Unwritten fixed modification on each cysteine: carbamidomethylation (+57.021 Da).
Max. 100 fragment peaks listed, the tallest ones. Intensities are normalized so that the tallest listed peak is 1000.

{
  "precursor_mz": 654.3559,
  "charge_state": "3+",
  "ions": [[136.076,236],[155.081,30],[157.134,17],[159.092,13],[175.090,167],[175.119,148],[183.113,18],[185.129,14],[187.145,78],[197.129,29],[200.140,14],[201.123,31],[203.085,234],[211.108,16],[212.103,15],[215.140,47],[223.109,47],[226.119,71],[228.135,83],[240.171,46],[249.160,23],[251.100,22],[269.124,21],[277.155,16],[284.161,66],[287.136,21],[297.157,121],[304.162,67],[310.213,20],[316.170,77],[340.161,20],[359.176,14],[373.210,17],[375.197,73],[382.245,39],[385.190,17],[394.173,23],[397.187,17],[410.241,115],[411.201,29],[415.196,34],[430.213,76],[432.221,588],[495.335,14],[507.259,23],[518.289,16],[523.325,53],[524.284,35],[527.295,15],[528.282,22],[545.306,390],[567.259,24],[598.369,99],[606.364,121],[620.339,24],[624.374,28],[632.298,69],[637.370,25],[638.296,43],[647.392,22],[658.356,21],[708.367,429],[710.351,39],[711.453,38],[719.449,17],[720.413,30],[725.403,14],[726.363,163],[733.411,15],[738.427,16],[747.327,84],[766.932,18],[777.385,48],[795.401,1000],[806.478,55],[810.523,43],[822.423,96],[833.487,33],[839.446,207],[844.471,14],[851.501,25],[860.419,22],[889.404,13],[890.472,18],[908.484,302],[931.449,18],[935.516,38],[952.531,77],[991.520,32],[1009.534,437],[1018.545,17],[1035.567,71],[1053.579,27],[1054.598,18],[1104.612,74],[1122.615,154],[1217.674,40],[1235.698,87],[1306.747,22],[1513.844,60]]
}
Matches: {"AMLNPGAALLTLSYLGAER": 0.99}
Elemental formula: C87H145N23O26S | Calculated monoisotopic mass: 1960.0452 Da | Backbone bonds with an ion: 15 of 18 | Neutral mass: 1960.046 Da | Stretches of unproven order: A1-M2, P5-A7
Labelled peaks: imm. Y 136.076; PG internal 155.081; AL-CO internal 157.134; a(2) 175.090; y(1) 175.119; LS-H2O internal 183.113; AL internal 185.129; LT-CO internal 187.145; LT-H2O internal 197.129; LN-CO internal 200.140; LS internal 201.123; b(2) 203.085; NP internal 212.103; LT internal 215.140; PGA internal 226.119; LN internal 228.135; YL-CO internal 249.160; NPG internal 269.124; YL internal 277.155; y(2)-NH3 287.136; PGAA internal 297.157; y(2) 304.162; b(3) 316.170; NPGA internal 340.161; MLN internal 359.176; y(3) 375.197; PGAAL internal 410.241; y(4)-NH3 415.196; b(4) 430.213; y(4) 432.221; PGAALL internal 523.325; y(5)-H2O 527.295; y(5)-NH3 528.282; y(5) 545.306; b(6)-NH3 567.259; b(7)-NH3 638.296; y(6) 708.367; b(8) 726.363; y(7)-H2O 777.385; y(7) 795.401; b(9)-NH3 822.423; b(9) 839.446; y(8)-H2O 890.472; y(8) 908.484; b(10) 952.531; y(9)-H2O 991.520; y(9) 1009.534; b(11)-H2O 1035.567; b(11) 1053.579; y(10)-H2O 1104.612; y(10) 1122.615; y(11) 1235.698; y(12) 1306.747; y(15)-H2O 1513.844

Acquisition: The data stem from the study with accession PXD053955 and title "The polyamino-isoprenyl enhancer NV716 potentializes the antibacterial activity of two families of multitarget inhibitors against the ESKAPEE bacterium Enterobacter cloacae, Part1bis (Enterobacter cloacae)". The sample comes from Enterobacter cloacae. The sample: strain: ATCC 23355; material: cell lysate; extract: streptavidin enrichment of click-labelled proteins. Digestion: trypsin. Which instrument? Q Exactive Plus. The peak lists were processed by MaxQuant, which moves fragments of known charge to their 1+ m/z.